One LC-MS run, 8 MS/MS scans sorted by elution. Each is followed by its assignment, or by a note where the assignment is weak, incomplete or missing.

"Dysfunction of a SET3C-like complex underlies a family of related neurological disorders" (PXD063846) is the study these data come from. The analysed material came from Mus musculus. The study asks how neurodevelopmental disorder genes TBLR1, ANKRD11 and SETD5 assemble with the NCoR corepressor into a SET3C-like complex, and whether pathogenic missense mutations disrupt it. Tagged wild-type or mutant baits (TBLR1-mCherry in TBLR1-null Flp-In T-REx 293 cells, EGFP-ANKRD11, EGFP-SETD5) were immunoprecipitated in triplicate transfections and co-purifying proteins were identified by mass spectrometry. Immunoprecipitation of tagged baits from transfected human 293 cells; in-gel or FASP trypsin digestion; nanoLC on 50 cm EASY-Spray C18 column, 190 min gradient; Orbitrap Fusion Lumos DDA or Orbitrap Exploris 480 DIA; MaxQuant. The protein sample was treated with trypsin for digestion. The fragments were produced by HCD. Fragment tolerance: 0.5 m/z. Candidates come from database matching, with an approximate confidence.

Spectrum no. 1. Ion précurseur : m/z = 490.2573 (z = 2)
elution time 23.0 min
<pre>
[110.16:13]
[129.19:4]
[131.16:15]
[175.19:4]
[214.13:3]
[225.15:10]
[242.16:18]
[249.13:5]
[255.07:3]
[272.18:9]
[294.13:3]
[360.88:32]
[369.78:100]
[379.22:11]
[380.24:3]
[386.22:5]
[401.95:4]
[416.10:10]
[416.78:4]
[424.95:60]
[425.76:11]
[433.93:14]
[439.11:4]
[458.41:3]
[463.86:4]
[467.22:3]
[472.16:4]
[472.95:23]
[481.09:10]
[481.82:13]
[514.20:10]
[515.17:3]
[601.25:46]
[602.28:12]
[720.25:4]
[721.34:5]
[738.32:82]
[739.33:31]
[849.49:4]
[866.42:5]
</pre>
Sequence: IQHSQNPR (99%)
Fragment assignments:
<pre>
[110.16:13] "imm(H)"
[129.19:4] "unknown"
[131.16:15] "unknown"
[175.19:4] "y1"
[214.13:3] "a2"
[225.15:10] "b2-NH3"
[242.16:18] "b2"
[249.13:5] "unknown"
[255.07:3] "y2-NH3"
[272.18:9] "y2"
[294.13:3] "unknown"
[360.88:32] "y6-H2O^2+"
[369.78:100] "y6^2+"
[379.22:11] "b3"
[380.24:3] "b3 isotope"
[386.22:5] "y3"
[401.95:4] "unknown"
[416.10:10] "unknown"
[416.78:4] "unknown"
[424.95:60] "y7-H2O^2+"
[425.76:11] "unknown"
[433.93:14] "y7^2+"
[439.11:4] "unknown"
[458.41:3] "unknown"
[463.86:4] "unknown"
[467.22:3] "unknown"
[472.16:4] "unknown"
[472.95:23] "unknown"
[481.09:10] "parent-H2O^2+"
[481.82:13] "unknown"
[514.20:10] "y4"
[515.17:3] "y4 isotope"
[601.25:46] "y5"
[602.28:12] "y5 isotope"
[720.25:4] "unknown"
[721.34:5] "y6-NH3"
[738.32:82] "y6"
[739.33:31] "y6 isotope"
[849.49:4] "y7-NH3"
[866.42:5] "y7"
</pre>

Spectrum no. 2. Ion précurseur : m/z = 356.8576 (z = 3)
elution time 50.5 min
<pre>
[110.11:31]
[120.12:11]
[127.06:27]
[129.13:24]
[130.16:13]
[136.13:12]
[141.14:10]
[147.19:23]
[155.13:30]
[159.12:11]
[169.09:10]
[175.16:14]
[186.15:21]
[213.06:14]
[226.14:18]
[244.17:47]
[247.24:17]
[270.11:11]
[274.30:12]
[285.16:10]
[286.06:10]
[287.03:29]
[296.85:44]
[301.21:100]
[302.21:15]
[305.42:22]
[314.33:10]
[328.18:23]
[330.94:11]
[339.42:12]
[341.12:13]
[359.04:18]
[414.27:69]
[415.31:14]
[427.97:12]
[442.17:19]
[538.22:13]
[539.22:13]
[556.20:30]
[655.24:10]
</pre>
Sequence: HW[+3.9949]GGNVLGPK (85%)
Fragment assignments:
<pre>
[110.11:31] "imm(H)"
[120.12:11] "unknown"
[127.06:27] "unknown"
[129.13:24] "y1-H2O"
[130.16:13] "unknown"
[136.13:12] "unknown"
[141.14:10] "unknown"
[147.19:23] "y1"
[155.13:30] "unknown"
[159.12:11] "unknown"
[169.09:10] "unknown"
[175.16:14] "unknown"
[186.15:21] "unknown"
[213.06:14] "unknown"
[226.14:18] "y2-H2O"
[244.17:47] "y2"
[247.24:17] "unknown"
[270.11:11] "unknown"
[274.30:12] "unknown"
[285.16:10] "unknown"
[286.06:10] "unknown"
[287.03:29] "unknown"
[296.85:44] "unknown"
[301.21:100] "y3"
[302.21:15] "unknown"
[305.42:22] "unknown"
[314.33:10] "y6^2+"
[328.18:23] "b2 or b6^2+"
[330.94:11] "unknown"
[339.42:12] "unknown"
[341.12:13] "unknown"
[359.04:18] "unknown"
[414.27:69] "y4"
[415.31:14] "y4 isotope"
[427.97:12] "unknown"
[442.17:19] "b4"
[538.22:13] "b5-H2O"
[539.22:13] "unknown"
[556.20:30] "b5"
[655.24:10] "b6"
</pre>

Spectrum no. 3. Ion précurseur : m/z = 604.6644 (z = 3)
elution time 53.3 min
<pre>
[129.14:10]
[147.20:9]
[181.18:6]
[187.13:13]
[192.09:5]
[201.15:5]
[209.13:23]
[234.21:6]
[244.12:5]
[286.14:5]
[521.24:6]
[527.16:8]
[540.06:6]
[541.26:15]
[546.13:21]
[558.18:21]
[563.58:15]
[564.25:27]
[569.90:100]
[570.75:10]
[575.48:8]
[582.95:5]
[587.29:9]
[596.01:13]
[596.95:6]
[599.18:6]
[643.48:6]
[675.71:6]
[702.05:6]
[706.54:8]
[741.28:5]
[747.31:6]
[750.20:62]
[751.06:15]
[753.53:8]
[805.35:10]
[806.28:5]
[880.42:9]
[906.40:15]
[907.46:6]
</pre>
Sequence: none found

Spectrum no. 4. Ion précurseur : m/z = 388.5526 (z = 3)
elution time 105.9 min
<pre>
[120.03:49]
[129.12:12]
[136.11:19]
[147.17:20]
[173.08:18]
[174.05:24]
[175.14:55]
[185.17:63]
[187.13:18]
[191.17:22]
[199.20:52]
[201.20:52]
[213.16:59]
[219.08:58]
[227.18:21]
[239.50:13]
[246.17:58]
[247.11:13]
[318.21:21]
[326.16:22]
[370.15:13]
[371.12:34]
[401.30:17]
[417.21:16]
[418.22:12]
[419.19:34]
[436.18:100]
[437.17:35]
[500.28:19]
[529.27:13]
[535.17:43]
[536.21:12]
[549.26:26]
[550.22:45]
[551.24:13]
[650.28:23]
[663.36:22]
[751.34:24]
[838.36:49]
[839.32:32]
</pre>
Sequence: VLISTDVW[+3.9949]AR (90%)
Fragment assignments:
<pre>
[120.03:49] "unknown"
[129.12:12] "unknown"
[136.11:19] "unknown"
[147.17:20] "unknown"
[173.08:18] "unknown"
[174.05:24] "unknown"
[175.14:55] "y1"
[185.17:63] "a2"
[187.13:18] "unknown"
[191.17:22] "unknown"
[199.20:52] "unknown"
[201.20:52] "unknown"
[213.16:59] "b2"
[219.08:58] "unknown"
[227.18:21] "unknown"
[239.50:13] "unknown"
[246.17:58] "y2"
[247.11:13] "unknown"
[318.21:21] "unknown"
[326.16:22] "b3"
[370.15:13] "unknown"
[371.12:34] "unknown"
[401.30:17] "unknown"
[417.21:16] "unknown"
[418.22:12] "unknown"
[419.19:34] "unknown"
[436.18:100] "y3"
[437.17:35] "y3 isotope"
[500.28:19] "unknown"
[529.27:13] "unknown"
[535.17:43] "y4"
[536.21:12] "y4 isotope"
[549.26:26] "unknown"
[550.22:45] "unknown"
[551.24:13] "unknown"
[650.28:23] "y5"
[663.36:22] "unknown"
[751.34:24] "y6"
[838.36:49] "y7"
[839.32:32] "y7 isotope"
</pre>

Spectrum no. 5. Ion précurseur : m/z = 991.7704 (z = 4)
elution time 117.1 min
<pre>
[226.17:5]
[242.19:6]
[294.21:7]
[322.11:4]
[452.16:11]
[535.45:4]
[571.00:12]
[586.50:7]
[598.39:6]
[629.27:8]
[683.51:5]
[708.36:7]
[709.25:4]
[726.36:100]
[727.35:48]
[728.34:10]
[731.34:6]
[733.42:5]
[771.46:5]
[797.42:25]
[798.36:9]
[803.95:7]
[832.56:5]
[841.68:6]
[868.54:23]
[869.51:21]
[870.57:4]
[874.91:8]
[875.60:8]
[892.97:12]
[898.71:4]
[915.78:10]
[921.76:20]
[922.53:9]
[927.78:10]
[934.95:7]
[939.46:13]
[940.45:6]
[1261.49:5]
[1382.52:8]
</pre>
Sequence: SPHPAIQPLQAPQPAVHVQGQEPLTASMLAAAPPQEQK with an M+1 precursor (90%)
Fragment assignments:
<pre>
[226.17:5] "unknown"
[242.19:6] "unknown"
[294.21:7] "a3"
[322.11:4] "b3"
[452.16:11] "unknown"
[535.45:4] "b10^2+"
[571.00:12] "b11^2+"
[586.50:7] "unknown"
[598.39:6] "unknown"
[629.27:8] "y5"
[683.51:5] "b13^2+"
[708.36:7] "y6-H2O"
[709.25:4] "unknown"
[726.36:100] "y6"
[727.35:48] "y6 isotope"
[728.34:10] "unknown"
[731.34:6] "b7"
[733.42:5] "unknown"
[771.46:5] "unknown"
[797.42:25] "y7"
[798.36:9] "y7 isotope"
[803.95:7] "unknown"
[832.56:5] "unknown"
[841.68:6] "unknown"
[868.54:23] "y8"
[869.51:21] "unknown"
[870.57:4] "unknown"
[874.91:8] "unknown"
[875.60:8] "unknown"
[892.97:12] "unknown"
[898.71:4] "unknown"
[915.78:10] "unknown"
[921.76:20] "b27-H2O^3+ or b27-NH3^3+"
[922.53:9] "unknown"
[927.78:10] "b27^3+"
[934.95:7] "b18^2+"
[939.46:13] "y9"
[940.45:6] "y9 isotope"
[1261.49:5] "unknown"
[1382.52:8] "unknown"
</pre>

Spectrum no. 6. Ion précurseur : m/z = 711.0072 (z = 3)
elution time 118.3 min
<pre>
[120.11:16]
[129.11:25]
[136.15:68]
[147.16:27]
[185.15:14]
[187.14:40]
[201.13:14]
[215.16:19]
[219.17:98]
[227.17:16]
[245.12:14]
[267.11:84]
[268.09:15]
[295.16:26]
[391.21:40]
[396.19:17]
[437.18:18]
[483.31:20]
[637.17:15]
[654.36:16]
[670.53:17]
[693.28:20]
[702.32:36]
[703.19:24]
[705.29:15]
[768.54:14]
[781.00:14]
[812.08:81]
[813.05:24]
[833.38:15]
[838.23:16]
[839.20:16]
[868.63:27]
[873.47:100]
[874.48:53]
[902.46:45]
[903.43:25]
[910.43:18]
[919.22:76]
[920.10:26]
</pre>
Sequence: YMTISDEW[+3.9949]DIPEKQPFK (85%)
Fragment assignments:
<pre>
[120.11:16] "imm(F)"
[129.11:25] "y1-H2O"
[136.15:68] "imm(Y)"
[147.16:27] "y1"
[185.15:14] "unknown"
[187.14:40] "unknown"
[201.13:14] "unknown"
[215.16:19] "unknown"
[219.17:98] "unknown"
[227.17:16] "unknown"
[245.12:14] "unknown"
[267.11:84] "a2"
[268.09:15] "unknown"
[295.16:26] "b2"
[391.21:40] "y3"
[396.19:17] "b3"
[437.18:18] "y7^2+"
[483.31:20] "unknown"
[637.17:15] "unknown"
[654.36:16] "unknown"
[670.53:17] "unknown"
[693.28:20] "b6-H2O"
[702.32:36] "unknown"
[703.19:24] "unknown"
[705.29:15] "parent-H2O^3+"
[768.54:14] "y12^2+"
[781.00:14] "unknown"
[812.08:81] "y13^2+"
[813.05:24] "unknown"
[833.38:15] "unknown"
[838.23:16] "unknown"
[839.20:16] "unknown"
[868.63:27] "y14^2+"
[873.47:100] "y7"
[874.48:53] "y7 isotope"
[902.46:45] "unknown"
[903.43:25] "unknown"
[910.43:18] "unknown"
[919.22:76] "y15^2+"
[920.10:26] "unknown"
</pre>

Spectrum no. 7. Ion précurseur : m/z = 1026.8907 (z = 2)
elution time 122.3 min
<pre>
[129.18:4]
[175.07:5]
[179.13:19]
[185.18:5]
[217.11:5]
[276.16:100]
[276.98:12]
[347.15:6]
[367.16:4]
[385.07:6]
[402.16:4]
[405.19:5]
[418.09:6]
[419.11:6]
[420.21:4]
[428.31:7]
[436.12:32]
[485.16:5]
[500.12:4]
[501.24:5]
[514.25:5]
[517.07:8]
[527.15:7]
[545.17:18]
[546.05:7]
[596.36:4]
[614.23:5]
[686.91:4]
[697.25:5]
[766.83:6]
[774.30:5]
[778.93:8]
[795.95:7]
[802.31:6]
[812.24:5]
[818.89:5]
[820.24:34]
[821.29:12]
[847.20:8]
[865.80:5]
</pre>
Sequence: C[+57.0215]GDSPNSEGETVPTWC[+57.0215]PC[+57.0215] (90%)
Fragment assignments:
<pre>
[129.18:4] "unknown"
[175.07:5] "unknown"
[179.13:19] "y1"
[185.18:5] "unknown"
[217.11:5] "unknown"
[276.16:100] "y2"
[276.98:12] "unknown"
[347.15:6] "unknown"
[367.16:4] "unknown"
[385.07:6] "unknown"
[402.16:4] "b4-H2O"
[405.19:5] "unknown"
[418.09:6] "y3-H2O"
[419.11:6] "unknown"
[420.21:4] "unknown"
[428.31:7] "unknown"
[436.12:32] "y3"
[485.16:5] "unknown"
[500.12:4] "unknown"
[501.24:5] "unknown"
[514.25:5] "unknown"
[517.07:8] "b5"
[527.15:7] "unknown"
[545.17:18] "unknown"
[546.05:7] "unknown"
[596.36:4] "unknown"
[614.23:5] "b6-NH3"
[686.91:4] "unknown"
[697.25:5] "unknown"
[766.83:6] "unknown"
[774.30:5] "unknown"
[778.93:8] "unknown"
[795.95:7] "unknown"
[802.31:6] "y6-H2O"
[812.24:5] "unknown"
[818.89:5] "unknown"
[820.24:34] "y6"
[821.29:12] "y6 isotope"
[847.20:8] "b8"
[865.80:5] "unknown"
</pre>

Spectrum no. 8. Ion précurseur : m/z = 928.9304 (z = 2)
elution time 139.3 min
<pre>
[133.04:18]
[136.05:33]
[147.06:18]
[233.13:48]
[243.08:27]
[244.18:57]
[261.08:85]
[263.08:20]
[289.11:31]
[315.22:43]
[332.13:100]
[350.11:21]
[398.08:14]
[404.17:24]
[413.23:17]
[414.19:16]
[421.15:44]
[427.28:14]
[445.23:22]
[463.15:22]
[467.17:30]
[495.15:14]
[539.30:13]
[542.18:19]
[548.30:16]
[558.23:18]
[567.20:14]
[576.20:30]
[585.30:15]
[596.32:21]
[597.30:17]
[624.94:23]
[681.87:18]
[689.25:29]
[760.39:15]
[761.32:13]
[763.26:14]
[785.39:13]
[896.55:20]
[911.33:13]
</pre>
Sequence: M[+15.9949]DSLLIAGQINTYC[+57.0215]QN (99%)
Fragment assignments:
<pre>
[133.04:18] "y1"
[136.05:33] "imm(Y)"
[147.06:18] "unknown"
[233.13:48] "unknown"
[243.08:27] "y2-H2O"
[244.18:57] "unknown"
[261.08:85] "y2"
[263.08:20] "b2"
[289.11:31] "unknown"
[315.22:43] "unknown"
[332.13:100] "b3-H2O"
[350.11:21] "b3"
[398.08:14] "unknown"
[404.17:24] "y3-NH3"
[413.23:17] "unknown"
[414.19:16] "unknown"
[421.15:44] "y3"
[427.28:14] "unknown"
[445.23:22] "b4-H2O"
[463.15:22] "b4"
[467.17:30] "unknown"
[495.15:14] "unknown"
[539.30:13] "unknown"
[542.18:19] "unknown"
[548.30:16] "a5"
[558.23:18] "b5-H2O"
[567.20:14] "y4-NH3"
[576.20:30] "b5"
[585.30:15] "unknown"
[596.32:21] "unknown"
[597.30:17] "unknown"
[624.94:23] "unknown"
[681.87:18] "unknown"
[689.25:29] "b6"
[760.39:15] "b7"
[761.32:13] "unknown"
[763.26:14] "unknown"
[785.39:13] "unknown"
[896.55:20] "unknown"
[911.33:13] "unknown"
</pre>